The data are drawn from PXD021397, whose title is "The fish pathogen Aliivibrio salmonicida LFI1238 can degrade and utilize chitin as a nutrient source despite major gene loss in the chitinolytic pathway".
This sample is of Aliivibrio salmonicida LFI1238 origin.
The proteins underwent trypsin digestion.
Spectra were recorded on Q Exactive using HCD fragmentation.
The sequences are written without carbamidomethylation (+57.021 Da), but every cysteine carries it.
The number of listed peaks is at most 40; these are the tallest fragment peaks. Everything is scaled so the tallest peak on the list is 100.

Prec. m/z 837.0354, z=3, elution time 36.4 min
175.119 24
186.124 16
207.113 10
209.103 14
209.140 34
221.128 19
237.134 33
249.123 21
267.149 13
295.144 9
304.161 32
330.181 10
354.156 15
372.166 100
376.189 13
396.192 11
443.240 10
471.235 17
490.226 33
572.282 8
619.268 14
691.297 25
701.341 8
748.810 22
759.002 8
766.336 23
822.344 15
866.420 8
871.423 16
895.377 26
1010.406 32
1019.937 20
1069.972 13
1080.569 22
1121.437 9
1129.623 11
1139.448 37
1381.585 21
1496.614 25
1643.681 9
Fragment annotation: 175.119 y1, 186.124 internal GK, 207.113 a2, 209.103 internal AH, 209.140 internal HV-CO, 221.128 internal TF-CO, 237.134 internal HV, 249.123 internal TF, 267.149 internal FF-CO, 295.144 internal FF, 304.161 y2, 354.156 b3-H2O, 372.166 b3, 396.192 internal TFF, 443.240 a4, 471.235 b4, 490.226 y4, 572.282 b5, 619.268 y5, 691.297 y12++, 701.341 b6-H2O, 748.810 y13++, 759.002 y19+++, 766.336 y6, 822.344 y14++, 866.420 b7, 895.377 y7, 1010.406 y8, 1019.937 y17++, 1121.437 y9-H2O, 1139.448 y9, 1381.585 y12, 1496.614 y13, 1643.681 y14
Interpretation: YAHVTFFFN[+0.9840]GGKEDEFEGEER
ID confidence: 0.99
Mods: deamidation on N9 | Elemental formula: C114H153N27O38 | Calculated monoisotopic mass: 2508.0870 Da | Intensity explained: 89% | Organism: Aliivibrio salmonicida | Residues the ladder does not order: Y1-A2, G10-K12, G18-E19